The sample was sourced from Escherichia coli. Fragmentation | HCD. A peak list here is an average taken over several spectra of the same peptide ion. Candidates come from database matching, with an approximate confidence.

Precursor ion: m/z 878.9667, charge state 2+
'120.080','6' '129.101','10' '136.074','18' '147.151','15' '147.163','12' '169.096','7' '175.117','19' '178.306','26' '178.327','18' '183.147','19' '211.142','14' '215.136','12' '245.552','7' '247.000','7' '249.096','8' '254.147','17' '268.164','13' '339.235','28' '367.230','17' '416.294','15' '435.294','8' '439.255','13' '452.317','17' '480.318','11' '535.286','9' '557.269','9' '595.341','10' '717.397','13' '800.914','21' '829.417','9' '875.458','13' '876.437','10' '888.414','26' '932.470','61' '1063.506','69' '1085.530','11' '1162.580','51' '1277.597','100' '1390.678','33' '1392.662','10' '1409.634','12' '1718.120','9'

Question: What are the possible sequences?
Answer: {"VGPLIDVMGSAGEDLKR": 0.99}

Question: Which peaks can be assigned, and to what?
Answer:
y1	175.117
y3	416.294
y8	875.458
y9	932.470
y10	1063.506
y11	1162.580
y12	1277.597
y13	1390.678
y15^2	800.914
y16^2	829.417
b3	254.147
b4	367.230
b5	480.318
b6	595.341
a2	129.101
a4	339.235
a5	452.317
int PL-CO	183.147
int PL	211.142
int GPL	268.164
int PLID	439.255